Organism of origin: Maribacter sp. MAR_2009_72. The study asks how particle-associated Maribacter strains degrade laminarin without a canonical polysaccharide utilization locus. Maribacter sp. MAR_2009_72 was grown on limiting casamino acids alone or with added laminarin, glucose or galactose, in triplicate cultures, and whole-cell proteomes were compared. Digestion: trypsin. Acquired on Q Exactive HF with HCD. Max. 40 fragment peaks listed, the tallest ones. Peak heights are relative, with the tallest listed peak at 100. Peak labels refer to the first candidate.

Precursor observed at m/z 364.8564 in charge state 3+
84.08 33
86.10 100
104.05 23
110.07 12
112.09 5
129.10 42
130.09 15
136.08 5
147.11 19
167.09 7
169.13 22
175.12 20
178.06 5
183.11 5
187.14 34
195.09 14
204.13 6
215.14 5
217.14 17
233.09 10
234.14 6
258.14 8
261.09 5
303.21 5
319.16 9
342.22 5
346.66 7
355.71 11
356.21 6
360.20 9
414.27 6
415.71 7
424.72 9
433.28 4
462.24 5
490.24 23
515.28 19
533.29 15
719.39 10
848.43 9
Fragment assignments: 84.08 -> immonium K-NH3 | 86.10 -> immonium L/I | 104.05 -> immonium M | 112.09 -> immonium R-NH3 | 129.10 -> y1-H2O+ | 130.09 -> y1-NH3+ | 147.11 -> y1+ | 217.14 -> a2+ | 233.09 -> int ME-CO | 234.14 -> y2+ | 261.09 -> int ME | 360.20 -> y6++ | 415.71 -> y7-H2O++ | 424.72 -> y7++ | 462.24 -> y4+ | 490.24 -> y8++ | 719.39 -> y6+ | 848.43 -> y7+
Candidate: IMETRPMSK, high
Mods: none | Chemical formula: C45H81N13O14S2 | Calculated monoisotopic mass: 1091.5467 Da | Precursor error: +0.6 ppm | Explained intensity: 60%